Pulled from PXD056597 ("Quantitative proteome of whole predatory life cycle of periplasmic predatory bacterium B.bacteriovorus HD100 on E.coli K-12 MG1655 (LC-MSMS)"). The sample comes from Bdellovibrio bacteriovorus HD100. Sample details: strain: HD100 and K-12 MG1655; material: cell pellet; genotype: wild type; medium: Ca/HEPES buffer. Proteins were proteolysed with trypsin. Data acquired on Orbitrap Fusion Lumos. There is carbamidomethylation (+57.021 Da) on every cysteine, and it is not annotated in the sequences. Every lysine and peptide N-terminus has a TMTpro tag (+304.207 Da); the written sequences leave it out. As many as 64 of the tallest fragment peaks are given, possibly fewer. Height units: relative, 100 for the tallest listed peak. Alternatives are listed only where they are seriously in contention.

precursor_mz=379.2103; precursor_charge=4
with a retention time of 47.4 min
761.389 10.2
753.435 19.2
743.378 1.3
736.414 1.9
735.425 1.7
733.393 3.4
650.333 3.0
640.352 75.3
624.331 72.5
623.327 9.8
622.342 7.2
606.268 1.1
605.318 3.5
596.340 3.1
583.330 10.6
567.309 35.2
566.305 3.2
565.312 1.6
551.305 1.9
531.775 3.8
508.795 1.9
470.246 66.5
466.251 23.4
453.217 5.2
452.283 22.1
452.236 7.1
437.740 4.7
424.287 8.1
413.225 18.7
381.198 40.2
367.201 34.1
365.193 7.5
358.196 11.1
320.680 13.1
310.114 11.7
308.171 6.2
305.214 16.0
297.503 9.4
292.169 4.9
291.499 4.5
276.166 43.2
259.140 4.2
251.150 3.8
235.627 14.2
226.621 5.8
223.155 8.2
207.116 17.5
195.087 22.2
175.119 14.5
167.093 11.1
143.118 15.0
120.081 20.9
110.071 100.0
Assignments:
m/z 175.119: y1 +R
m/z 276.166: y2 +T
m/z 413.225: y3 +H
m/z 207.116: y3(2+)
m/z 470.246: y4 +G
m/z 235.627: y4(2+)
m/z 583.330: y5 +I
m/z 292.169: y5(2+)
m/z 640.352: y6 +G
m/z 320.680: y6(2+)
m/z 753.435: y7 +I
m/z 297.503: y8(3+) +H
m/z 531.775: y10(2+) +DG
m/z 452.283: b1 +F
m/z 567.309: b2 +D
m/z 624.331: b3 +G
m/z 761.389: b4 +H
m/z 381.198: b4(2+)
m/z 437.740: b5(2+) +I
m/z 466.251: b6(2+) +G
m/z 551.305: b8(2+) +IG
m/z 259.140: y2-NH3
m/z 452.236: y4-H2O
m/z 453.217: y4-NH3
m/z 226.621: y4-H2O(2+)
m/z 566.305: y5-NH3
m/z 622.342: y6-H2O
m/z 623.327: y6-NH3
m/z 735.425: y7-H2O
m/z 736.414: y7-NH3
m/z 743.378: b4-H2O
m/z 424.287: a1
m/z 596.340: a3
m/z 733.393: a4
m/z 167.093: internal-GH-CO
m/z 195.087: internal-GH
m/z 223.155: internal-HI-CO
m/z 251.150: internal-HI
m/z 308.171: internal-GHI
m/z 310.114: internal-DGH
m/z 365.193: internal-GHIG
m/z 110.071: imm(H)
m/z 120.081: imm(F)
m/z 305.214: whole tag
Sequence: FDGHIGIGHTR
Confidence: secure
Modified residues: only the fixed ones
Chemical formula: C61[13C]7H105N19[15N]2O18
Monoisotopic mass: 1512.8122 Da
Precursor error: -0.1 ppm
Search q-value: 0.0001
Source protein: Glutamine--fructose-6-phosphate aminotransferase [isomerizing] (glmS, Q6MHW0)
Residues: 63-73
Taxon: Bdellovibrio bacteriovorus
Neutral mass: 1512.812 Da